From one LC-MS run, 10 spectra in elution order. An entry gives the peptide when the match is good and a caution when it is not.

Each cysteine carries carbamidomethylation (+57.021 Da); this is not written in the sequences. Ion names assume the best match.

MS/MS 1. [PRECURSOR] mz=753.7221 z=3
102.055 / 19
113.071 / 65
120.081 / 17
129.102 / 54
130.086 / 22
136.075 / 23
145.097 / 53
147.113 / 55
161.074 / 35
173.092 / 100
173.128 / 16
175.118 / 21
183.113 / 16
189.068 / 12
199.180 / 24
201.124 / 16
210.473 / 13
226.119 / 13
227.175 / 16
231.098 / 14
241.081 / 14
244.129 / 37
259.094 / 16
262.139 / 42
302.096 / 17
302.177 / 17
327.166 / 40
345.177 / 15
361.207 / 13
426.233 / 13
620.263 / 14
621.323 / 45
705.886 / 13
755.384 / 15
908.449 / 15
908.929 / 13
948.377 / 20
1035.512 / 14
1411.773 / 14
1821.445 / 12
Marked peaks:
| m/z | ion |
|---|---|
| 147.113 | y1 +K |
| 262.139 | y2 +D |
| 361.207 | y3 +V |
| 705.886 | y14^2 |
| 173.092 | b2 +TA |
| 244.129 | b3 +A |
| 345.177 | b4 +T |
| 129.102 | y1-H2O |
| 130.086 | y1-NH3 |
| 226.119 | b3-H2O |
| 327.166 | b4-H2O |
| 426.233 | b5-H2O |
| 145.097 | a2 |
| 173.128 | int TV-CO |
| 183.113 | int TV-H2O |
| 201.124 | int TV |
| 102.055 | imm(E) |
Peptide call: TAATVTSSEPVATHSSVVATVDK via the M+1 peak, 0.90
Chemical formula: C95H160N26O37

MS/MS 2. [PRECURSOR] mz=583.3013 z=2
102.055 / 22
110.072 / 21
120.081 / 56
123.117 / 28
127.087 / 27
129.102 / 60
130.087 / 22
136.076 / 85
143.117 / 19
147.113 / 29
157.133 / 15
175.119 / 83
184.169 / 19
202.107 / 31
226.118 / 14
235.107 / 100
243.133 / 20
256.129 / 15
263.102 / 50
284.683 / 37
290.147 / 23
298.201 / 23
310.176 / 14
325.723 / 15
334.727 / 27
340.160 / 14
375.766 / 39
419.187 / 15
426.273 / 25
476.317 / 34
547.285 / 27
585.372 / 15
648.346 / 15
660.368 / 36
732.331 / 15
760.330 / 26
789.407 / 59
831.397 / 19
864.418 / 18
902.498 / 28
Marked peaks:
| m/z | ion |
|---|---|
| 175.119 | y1 +R |
| 290.147 | y2 +D |
| 419.187 | y3 +E |
| 547.285 | y4 +K |
| 660.368 | y5 +L |
| 789.407 | y6 +E |
| 902.498 | y7 +I |
| 263.102 | b2 +DF |
| 235.107 | a2 |
| 102.055 | imm(E) |
| 120.081 | imm(F) |
Peptide call: DFIELKEDR via the M+1 peak, 0.99
Chemical formula: C51H81N13O18

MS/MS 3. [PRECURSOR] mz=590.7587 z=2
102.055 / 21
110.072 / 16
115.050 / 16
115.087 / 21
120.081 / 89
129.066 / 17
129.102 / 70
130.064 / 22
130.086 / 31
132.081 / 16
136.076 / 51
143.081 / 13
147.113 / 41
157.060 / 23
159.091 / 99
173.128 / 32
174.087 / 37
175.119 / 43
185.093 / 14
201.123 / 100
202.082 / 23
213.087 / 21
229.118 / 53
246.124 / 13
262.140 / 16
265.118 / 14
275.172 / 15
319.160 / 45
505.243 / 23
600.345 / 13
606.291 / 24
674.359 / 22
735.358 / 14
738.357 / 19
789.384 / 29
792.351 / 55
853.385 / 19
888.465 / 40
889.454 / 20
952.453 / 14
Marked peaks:
| m/z | ion |
|---|---|
| 147.113 | y1 +K |
| 262.140 | y2 +D |
| 319.160 | y3 +G |
| 505.243 | y4 +W |
| 606.291 | y5 +T |
| 792.351 | y7 +GE |
| 202.082 | b2 +NS |
| 129.102 | y1-H2O |
| 130.086 | y1-NH3 |
| 174.087 | a2 |
| 102.055 | imm(E) |
| 159.091 | imm(W) |
Peptide call: NSWGETWGDK via the M+1 peak, 0.99
Chemical formula: C52H70N14O18

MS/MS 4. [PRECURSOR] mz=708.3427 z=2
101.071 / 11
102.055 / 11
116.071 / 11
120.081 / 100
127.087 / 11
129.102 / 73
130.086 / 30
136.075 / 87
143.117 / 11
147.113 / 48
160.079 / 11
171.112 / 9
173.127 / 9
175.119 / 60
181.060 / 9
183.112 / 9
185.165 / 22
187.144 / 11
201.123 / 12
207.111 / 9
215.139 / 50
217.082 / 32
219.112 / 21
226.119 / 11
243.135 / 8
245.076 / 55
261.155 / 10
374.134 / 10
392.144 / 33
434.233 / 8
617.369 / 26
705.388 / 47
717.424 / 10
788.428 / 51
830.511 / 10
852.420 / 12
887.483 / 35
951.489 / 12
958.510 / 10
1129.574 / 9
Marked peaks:
| m/z | ion |
|---|---|
| 175.119 | y1 +R |
| 434.233 | y4 +TSA |
| 705.388 | y7 +GTI |
| 852.420 | y8 +M[Oxidation] |
| 951.489 | y9 +V |
| 245.076 | b2 +DE |
| 392.144 | b3 +F |
| 788.428 | y8-CH4SO |
| 374.134 | b3-H2O |
| 217.082 | a2 |
| 102.055 | imm(E) |
| 120.081 | imm(F) |
Peptide call: DEFAVM[Oxidation]GTITSAR via the M+2 peak, 0.99
Chemical formula: C59H96N16O22S

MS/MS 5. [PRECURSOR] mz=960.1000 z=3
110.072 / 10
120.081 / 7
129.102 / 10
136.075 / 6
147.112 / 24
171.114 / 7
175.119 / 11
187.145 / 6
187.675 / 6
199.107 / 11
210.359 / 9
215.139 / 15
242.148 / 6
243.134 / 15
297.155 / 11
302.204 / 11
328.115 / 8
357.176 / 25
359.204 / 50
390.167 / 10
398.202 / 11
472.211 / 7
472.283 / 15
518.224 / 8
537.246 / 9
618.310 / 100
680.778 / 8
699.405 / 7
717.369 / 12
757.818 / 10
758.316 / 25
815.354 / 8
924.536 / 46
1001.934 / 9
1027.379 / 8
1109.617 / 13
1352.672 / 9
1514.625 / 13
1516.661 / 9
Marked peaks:
| m/z | ion |
|---|---|
| 147.112 | y1 +K |
| 537.246 | y5 |
| 680.778 | y12^2 |
| 1514.625 | y14 +PG |
| 757.818 | y14^2 |
| 243.134 | b2 +IE |
| 357.176 | b3 +N |
| 129.102 | y1-H2O |
| 215.139 | a2 |
| 390.167 | int LM[Oxidation]E |
| 518.224 | int M[Oxidation]EIQ |
| 110.072 | imm(H) |
| 136.075 | imm(Y) |
| 758.316 | y14^2 M+1 |
Peptide call: IENLM[Oxidation]EIQYVNPGHNNAEEESSSEK via the M+1 peak, 0.85; or anything else, 0.15
Chemical formula: C119H185N33O48S

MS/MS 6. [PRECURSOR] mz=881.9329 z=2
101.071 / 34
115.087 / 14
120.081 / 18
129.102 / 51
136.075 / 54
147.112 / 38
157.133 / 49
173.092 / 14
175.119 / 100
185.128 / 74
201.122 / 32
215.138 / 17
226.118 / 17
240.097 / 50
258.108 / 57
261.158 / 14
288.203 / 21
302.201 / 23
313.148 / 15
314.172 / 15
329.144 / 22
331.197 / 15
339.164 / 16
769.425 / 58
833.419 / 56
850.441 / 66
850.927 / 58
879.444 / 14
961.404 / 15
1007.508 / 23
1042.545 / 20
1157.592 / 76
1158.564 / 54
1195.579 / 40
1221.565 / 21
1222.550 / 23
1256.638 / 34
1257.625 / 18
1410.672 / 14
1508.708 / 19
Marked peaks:
| m/z | ion |
|---|---|
| 175.119 | y1 +R |
| 833.419 | y7 |
| 1221.565 | y10 +DCL |
| 185.128 | b2 +LA |
| 314.172 | b3 +E |
| 769.425 | y7-CH4SO |
| 1042.545 | y9-CH4SO |
| 1256.638 | y11-CH4SO |
| 157.133 | a2 |
| 329.144 | int AEQ |
| 101.071 | imm(Q) |
Peptide call: LAEQVDCLGM[Oxidation]QNLVR via the M+1 peak, 0.65; or anything else, 0.35

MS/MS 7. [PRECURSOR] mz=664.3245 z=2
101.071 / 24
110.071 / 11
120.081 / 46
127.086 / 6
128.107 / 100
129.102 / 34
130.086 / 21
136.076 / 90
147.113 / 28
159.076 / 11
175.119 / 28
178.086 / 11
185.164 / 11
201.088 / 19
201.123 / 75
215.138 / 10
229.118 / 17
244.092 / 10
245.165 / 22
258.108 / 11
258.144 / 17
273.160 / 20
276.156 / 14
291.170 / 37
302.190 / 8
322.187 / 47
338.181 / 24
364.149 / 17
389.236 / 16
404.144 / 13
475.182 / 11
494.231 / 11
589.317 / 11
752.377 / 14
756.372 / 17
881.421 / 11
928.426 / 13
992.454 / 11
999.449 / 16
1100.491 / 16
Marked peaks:
| m/z | ion |
|---|---|
| 147.113 | y1 +K |
| 276.156 | y2 +E |
| 389.236 | y3 +I |
| 589.317 | y5 +AE |
| 752.377 | y6 +Y |
| 881.421 | y7 +E |
| 129.102 | y1-H2O |
| 130.086 | y1-NH3 |
| 258.144 | y2-H2O |
| 992.454 | y8-NH3 |
| 128.107 | a1 |
| 291.170 | a2 |
| 364.149 | int EYA |
| 101.071 | imm(Q) |
| 136.076 | imm(Y) |
Peptide call: [Acetyl]-LYQEYAEIEK, 0.90
Chemical formula: C61H90N12O21

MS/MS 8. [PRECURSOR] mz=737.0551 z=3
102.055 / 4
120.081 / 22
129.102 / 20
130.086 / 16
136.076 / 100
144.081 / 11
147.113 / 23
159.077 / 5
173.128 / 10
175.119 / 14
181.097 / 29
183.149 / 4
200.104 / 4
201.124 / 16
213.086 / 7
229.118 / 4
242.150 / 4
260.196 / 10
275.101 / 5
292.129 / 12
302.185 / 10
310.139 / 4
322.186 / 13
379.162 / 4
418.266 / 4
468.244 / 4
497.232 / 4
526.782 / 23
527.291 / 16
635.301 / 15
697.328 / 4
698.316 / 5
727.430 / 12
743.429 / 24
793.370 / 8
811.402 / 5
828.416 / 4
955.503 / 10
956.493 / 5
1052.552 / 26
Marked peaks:
| m/z | ion |
|---|---|
| 147.113 | y1 +K |
| 260.196 | y2 +I |
| 418.266 | y4 +GT |
| 743.429 | y7 +PLD |
| 955.503 | y9 +PD |
| 1052.552 | y10 +P |
| 526.782 | y10^2 |
| 200.104 | b2 +QA |
| 828.416 | b9 |
| 129.102 | y1-H2O |
| 130.086 | y1-NH3 |
| 201.124 | y4-NH3^2 |
| 497.232 | b5-NH3 |
| 697.328 | b8-H2O |
| 698.316 | b8-NH3 |
| 811.402 | b9-NH3 |
| 310.139 | int PPD |
| 635.301 | int PPDPLD |
Peptide call: QASNLGSGLVTGAPPDPLDGTIK via the M+1 peak, 0.90
Chemical formula: C95H158N26O34

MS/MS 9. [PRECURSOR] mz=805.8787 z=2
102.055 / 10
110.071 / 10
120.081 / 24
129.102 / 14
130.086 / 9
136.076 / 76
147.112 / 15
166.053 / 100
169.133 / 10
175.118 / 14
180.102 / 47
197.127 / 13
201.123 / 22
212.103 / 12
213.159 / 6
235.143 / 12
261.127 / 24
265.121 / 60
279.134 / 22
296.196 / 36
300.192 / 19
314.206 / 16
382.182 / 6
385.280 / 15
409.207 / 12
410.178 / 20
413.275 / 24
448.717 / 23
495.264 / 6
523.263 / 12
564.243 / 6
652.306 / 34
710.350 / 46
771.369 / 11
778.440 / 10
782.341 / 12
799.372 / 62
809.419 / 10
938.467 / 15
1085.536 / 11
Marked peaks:
| m/z | ion |
|---|---|
| 166.053 | y1 +M[Oxidation] |
| 265.121 | y2 +V |
| 410.178 | b4 |
| 523.263 | b5 +L |
| 652.306 | b6 +E |
| 799.372 | b7 +F |
| 448.717 | b8^2 +P |
| 201.123 | y2-CH4SO |
| 782.341 | b7-NH3 |
| 382.182 | a4 |
| 495.264 | a5 |
| 102.055 | imm(E) |
| 110.071 | imm(H) |
| 120.081 | imm(F) |
| 136.076 | imm(Y) |
Peptide call: NTGHLEFPLSSYVM[Oxidation], 0.99
Chemical formula: C72H107N17O23S

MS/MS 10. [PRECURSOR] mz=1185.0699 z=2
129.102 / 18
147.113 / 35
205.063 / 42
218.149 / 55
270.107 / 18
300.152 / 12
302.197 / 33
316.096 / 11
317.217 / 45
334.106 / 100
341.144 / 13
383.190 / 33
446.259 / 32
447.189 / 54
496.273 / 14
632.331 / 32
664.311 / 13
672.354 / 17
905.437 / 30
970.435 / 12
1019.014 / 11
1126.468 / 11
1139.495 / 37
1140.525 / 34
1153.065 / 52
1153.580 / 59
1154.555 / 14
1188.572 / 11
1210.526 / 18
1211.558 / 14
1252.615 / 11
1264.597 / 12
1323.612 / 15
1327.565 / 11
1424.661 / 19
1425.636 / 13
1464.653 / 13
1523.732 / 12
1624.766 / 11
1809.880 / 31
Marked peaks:
| m/z | ion |
|---|---|
| 147.113 | y1 +K |
| 218.149 | y2 +A |
| 317.217 | y3 +V |
| 446.259 | y4 +E |
| 905.437 | y8 |
| 1139.495 | y10 +PD[Cation:Na] |
| 1210.526 | y11 +A |
| 1323.612 | y12 +L |
| 1424.661 | y13 +T |
| 1523.732 | y14 +V |
| 1624.766 | y15 +T |
| 205.063 | b2 +M[Oxidation]G |
| 334.106 | b3 +E |
| 447.189 | b4 +L |
| 129.102 | y1-H2O |
| 270.107 | b3-CH4SO |
| 316.096 | b3-H2O |
| 383.190 | b4-CH4SO |
| 496.273 | b5-CH4SO |
| 1153.065 | prec-CH4SO^2 |
| 300.152 | int GEL |
Peptide call: M[Oxidation]GELLGQTVTLAPDCIGEEVAK plus a sodium ion in place of a proton (+21.982 Da), site not determined, 0.90

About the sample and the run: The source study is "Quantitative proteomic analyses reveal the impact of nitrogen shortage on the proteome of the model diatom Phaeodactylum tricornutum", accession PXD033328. The sample derives from Phaeodactylum tricornutum. Recorded for this sample: strain: Pt1 CCMP2561; material: cells; time: 7 days. The peptides come from proteins digested with trypsin. Fragmentation was carried out by HCD, with Q Exactive HF as the instrument.